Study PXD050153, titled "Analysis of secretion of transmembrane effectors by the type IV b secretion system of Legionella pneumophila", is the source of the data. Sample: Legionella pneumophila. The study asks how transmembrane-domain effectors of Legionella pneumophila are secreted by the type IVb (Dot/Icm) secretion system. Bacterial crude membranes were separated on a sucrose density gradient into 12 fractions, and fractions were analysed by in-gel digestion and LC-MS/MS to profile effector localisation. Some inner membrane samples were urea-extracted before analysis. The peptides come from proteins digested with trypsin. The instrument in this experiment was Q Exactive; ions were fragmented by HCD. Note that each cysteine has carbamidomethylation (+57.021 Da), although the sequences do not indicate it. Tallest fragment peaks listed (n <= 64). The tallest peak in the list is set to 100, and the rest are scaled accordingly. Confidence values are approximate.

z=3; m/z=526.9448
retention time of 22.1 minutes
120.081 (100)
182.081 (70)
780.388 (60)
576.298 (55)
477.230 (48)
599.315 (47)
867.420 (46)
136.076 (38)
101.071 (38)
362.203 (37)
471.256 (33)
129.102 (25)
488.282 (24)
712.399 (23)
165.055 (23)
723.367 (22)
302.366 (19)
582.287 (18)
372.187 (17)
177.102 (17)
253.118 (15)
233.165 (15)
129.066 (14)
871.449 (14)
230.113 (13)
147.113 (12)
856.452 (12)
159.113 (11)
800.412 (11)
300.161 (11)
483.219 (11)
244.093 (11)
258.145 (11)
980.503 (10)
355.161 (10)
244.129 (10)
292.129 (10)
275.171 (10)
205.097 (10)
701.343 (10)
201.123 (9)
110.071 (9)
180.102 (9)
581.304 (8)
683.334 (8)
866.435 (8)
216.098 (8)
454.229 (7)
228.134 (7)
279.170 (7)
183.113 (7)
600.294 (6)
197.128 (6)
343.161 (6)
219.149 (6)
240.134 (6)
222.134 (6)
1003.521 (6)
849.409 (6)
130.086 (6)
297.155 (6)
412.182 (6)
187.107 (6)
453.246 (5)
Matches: {"KDQVQLSGFVDSQK": 0.99}
Modifications: none
Calculated mass: 1577.8049 Da
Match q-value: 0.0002
Protein match: BON domain-containing protein (osmY_2, A0A130QCT0)
Cleavage: one end was not made by the enzyme
Stretches of unproven order: K1-D2
Peak assignments: y1 = 147.113; y2 = 275.171; y3 = 362.203; y4 = 477.230; y5 = 576.298; y6 = 723.367; y7 = 780.388; y8 = 867.420; y9 = 980.503; b2 = 244.129; b3 = 372.187; b4 = 471.256; b5 = 599.315; b5(2+) = 300.161; b6 = 712.399; b8 = 856.452; b9 = 1003.521; y1-18 = 129.102; y1-17 = 130.086; y2-17 = 258.145; y4-18(2+) = 230.113; y8-18 = 849.409; b3-17 = 355.161; b4-18 = 453.246; b4-17 = 454.229; b5-18 = 581.304; b5-17 = 582.287; GF-28 internal = 177.102; LS-18 internal = 183.113; LS internal = 201.123; GF internal = 205.097; SQ internal = 216.098; QV internal = 228.134; DQ internal = 244.093; SGF internal = 292.129; DQV internal = 343.161; imm. Q = 101.071; imm. F = 120.081